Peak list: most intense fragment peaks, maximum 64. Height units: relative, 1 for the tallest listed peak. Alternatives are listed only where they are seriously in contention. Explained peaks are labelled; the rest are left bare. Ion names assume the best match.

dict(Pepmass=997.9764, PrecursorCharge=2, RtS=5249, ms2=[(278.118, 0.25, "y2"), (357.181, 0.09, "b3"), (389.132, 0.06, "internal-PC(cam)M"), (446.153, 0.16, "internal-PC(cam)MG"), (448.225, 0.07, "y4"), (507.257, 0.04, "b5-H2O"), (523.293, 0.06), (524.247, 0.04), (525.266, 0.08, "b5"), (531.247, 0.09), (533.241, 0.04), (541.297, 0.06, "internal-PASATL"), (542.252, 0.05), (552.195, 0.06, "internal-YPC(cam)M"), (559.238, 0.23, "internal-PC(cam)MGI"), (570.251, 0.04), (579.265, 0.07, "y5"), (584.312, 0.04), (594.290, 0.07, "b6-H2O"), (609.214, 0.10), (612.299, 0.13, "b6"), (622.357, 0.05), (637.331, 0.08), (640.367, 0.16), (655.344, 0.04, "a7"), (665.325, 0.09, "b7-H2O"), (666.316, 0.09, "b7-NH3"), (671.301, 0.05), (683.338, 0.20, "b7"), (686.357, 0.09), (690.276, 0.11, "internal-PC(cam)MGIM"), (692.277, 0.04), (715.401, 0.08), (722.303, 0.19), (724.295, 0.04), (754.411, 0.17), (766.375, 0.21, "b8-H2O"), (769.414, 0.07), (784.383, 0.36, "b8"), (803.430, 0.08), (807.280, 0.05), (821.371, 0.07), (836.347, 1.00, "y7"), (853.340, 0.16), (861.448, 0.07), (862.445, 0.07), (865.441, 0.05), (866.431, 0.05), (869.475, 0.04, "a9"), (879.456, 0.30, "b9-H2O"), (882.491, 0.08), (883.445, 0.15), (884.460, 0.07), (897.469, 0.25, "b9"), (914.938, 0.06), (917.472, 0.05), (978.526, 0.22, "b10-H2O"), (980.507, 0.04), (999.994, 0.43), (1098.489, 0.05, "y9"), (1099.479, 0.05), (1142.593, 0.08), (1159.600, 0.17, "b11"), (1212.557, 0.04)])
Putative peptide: EINPASATLVYPC(cam)MGIMQ
Conf.: confident
Not ruled out: none close
Molecular formula: C86H139N21O27S3; Monoisotopic mass: 1993.9311 Da; Mass error: +3.6 ppm; Cleavages seen: 10 of 17; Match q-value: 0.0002; Neutral mass: 1993.938 Da; Termini: one end was not made by the enzyme

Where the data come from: In terms of species, the sample is from Adineta vaga. Experimental condition: material: whole animal soluble protein extract. The peptides come from proteins digested with trypsin. For these measurements the instrument was timsTOF Pro.